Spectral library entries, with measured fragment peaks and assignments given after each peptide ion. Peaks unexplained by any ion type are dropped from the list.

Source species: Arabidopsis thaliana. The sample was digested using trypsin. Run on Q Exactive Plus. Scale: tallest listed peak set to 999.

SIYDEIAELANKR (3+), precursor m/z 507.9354
136.08 309 Y immonium
173.13 999 a2
175.12 90 y1
201.12 152 b2
245.08 93 int. DE
251.10 55 int. YD-CO
279.10 209 int. YD
314.17 24 int. EIA
358.16 22 int. DEI
408.14 235 int. YDE
417.25 48 y3
457.78 49 y8++
488.29 121 y4
513.29 31 y9-H2O++
521.23 36 int. IYDE
522.29 65 y9++
579.81 70 y10++
601.38 140 y5
661.34 82 y11++
712.40 30 y6-H2O
730.42 198 y6
801.46 399 y7
914.54 96 y8
1158.61 30 y10
Posterior probability: 99%

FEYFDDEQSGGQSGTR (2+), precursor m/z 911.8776
136.08 398 Y immonium
175.12 144 y1
216.10 299 int. QS
249.12 501 a2
258.11 87 int. EQ
277.12 999 b2
283.14 283 int. YF-CO
293.11 47 int. EY
311.14 99 int. YF
333.19 137 y3
378.13 69 int. FDD
420.22 201 y4
426.16 133 int. YFD
440.18 292 b3
507.17 65 int. FDDE
541.19 74 int. YFDD
548.28 58 y5
555.21 39 int. EYFD
605.30 149 y6
662.32 445 y7
731.35 43 y8-H2O
749.35 614 y8
799.29 39 b6-H2O
860.39 95 y9-NH3
877.41 502 y9
988.45 79 y10-H2O
1006.45 320 y10
1121.48 401 y11
1236.51 862 y12
1383.58 477 y13
1546.65 291 y14
Posterior probability: 99%

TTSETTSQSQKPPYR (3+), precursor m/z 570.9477
136.08 56 Y immonium
171.08 54 int. TS-H2O
175.11 563 a2
175.12 100 y1
185.09 178 b2-H2O
189.09 92 int. TS
203.10 261 b2
216.10 99 int. SQ
217.08 140 int. SE
272.12 95 b3-H2O
401.17 104 b4-H2O
435.24 72 y3
532.29 999 y4
596.32 85 y10++
646.83 215 y11++
660.38 200 y5
745.87 124 y13-H2O++
754.87 274 y13++
875.47 193 y7
1003.54 113 y8
1090.57 189 y9
1191.61 108 y10
Posterior probability: 99%